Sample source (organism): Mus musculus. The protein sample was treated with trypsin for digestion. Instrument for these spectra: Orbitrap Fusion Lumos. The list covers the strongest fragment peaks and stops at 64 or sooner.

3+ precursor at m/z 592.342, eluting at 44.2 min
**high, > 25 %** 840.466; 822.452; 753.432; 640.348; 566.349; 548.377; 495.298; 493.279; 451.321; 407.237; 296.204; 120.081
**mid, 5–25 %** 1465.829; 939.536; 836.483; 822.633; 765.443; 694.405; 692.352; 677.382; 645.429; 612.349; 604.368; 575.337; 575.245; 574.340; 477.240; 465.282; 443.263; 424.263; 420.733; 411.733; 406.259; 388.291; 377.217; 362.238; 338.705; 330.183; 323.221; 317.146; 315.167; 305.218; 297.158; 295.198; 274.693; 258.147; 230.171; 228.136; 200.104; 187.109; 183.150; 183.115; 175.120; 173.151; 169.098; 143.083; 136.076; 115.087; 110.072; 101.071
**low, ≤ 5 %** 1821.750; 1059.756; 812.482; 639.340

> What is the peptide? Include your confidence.
(+304.21)-GMFLSVAAQDK(+304.21)
Match confidence: 99%

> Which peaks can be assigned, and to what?
101.071 (imm(Q)) | 115.087 (int. AA-CO) | 120.081 (imm(F)) | 143.083 (int. AA) | 169.098 (int. SV-H2O) | 187.109 (int. SV) | 200.104 (int. AQ) | 258.147 (int. SVA) | 305.218 (whole tag) | 338.705 (y3-H2O^2) | 362.238 (b1) | 451.321 (y1) | 465.282 (a2) | 493.279 (b2) | 566.349 (y2) | 612.349 (a3) | 640.348 (b3) | 677.382 (y3-NH3) | 694.405 (y3) | 753.432 (b4) | 765.443 (y4) | 822.452 (b5-H2O) | 836.483 (y5) | 840.466 (b5) | 939.536 (b6)